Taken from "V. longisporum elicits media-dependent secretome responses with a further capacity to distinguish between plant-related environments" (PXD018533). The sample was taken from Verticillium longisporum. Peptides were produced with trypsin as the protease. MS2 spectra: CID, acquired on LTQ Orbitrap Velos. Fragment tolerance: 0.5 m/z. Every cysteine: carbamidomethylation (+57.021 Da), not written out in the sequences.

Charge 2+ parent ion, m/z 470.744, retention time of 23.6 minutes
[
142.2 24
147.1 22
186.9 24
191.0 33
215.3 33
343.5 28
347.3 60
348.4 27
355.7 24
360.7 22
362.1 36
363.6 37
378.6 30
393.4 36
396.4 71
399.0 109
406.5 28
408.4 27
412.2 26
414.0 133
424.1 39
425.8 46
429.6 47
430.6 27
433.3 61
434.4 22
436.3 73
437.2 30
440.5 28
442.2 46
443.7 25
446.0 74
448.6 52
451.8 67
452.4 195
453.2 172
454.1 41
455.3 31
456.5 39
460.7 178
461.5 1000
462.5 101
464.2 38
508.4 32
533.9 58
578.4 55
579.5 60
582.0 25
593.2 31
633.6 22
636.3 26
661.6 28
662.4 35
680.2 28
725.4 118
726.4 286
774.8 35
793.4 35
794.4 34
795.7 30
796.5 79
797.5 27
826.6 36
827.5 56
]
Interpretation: ITM(ox)AN(deam)FVK
Posterior probability: 0.98
Modifications: oxidation on M3 and deamidation on N5
Molecular formula: C42H69N9O13S
Calculated mass: 939.4736 Da
Explained intensity: 37%
Cleavages seen: 6 of 7
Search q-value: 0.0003
Observed mass: 939.473 Da
Stretches of unproven order: F6-V7
Fragment matches:
147.1	y1
215.3	b2
393.4	y3
433.3	b4
434.4	b4 M+1
461.5	parent-H2O++
508.4	y4
579.5	y5
726.4	y6
827.5	y7